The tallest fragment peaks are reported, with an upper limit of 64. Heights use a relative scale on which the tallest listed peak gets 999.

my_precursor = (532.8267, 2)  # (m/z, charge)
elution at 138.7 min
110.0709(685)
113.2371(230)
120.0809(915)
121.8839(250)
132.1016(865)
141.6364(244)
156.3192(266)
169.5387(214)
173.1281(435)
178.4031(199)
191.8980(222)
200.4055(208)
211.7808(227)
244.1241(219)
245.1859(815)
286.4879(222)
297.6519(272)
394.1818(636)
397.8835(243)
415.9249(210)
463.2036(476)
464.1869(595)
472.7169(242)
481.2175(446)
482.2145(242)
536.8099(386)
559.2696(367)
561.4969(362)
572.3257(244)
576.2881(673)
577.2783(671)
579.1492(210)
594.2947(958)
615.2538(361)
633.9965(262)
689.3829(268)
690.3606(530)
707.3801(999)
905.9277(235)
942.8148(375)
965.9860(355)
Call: QQHSILLLL, secure, 99%
Modified residues: none
Elemental formula: C49H85N13O13
Monoisotopic mass: 1063.6390 Da
Error: -0.1 ppm
Matched intensity: 51%
Cleavages seen: 6 of 8
Protein match: General transcription factor 3C polypeptide 1 (GTF3C1, Q12789)
Location: 236-244
Stretches of unproven order: Q1-H3
Ion assignments:
132.1016 → y1
245.1859 → y2
394.1818 → b3
481.2175 → b4
594.2947 → b5
297.6519 → b5(2+)
707.3801 → b6
463.2036 → b4-H2O
464.1869 → b4-NH3
576.2881 → b5-H2O
577.2783 → b5-NH3
690.3606 → b6-NH3
110.0709 → imm H

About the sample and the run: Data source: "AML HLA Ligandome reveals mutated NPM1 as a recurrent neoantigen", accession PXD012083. The sample was taken from Homo sapiens. Sample details: material: peripheral blood mononuclear cells; clinical group: acute myeloid leukemia; extract: HLA-bound peptides (immunoprecipitation). Which protease was used? None; the peptides were measured undigested. Acquired with HCD fragmentation.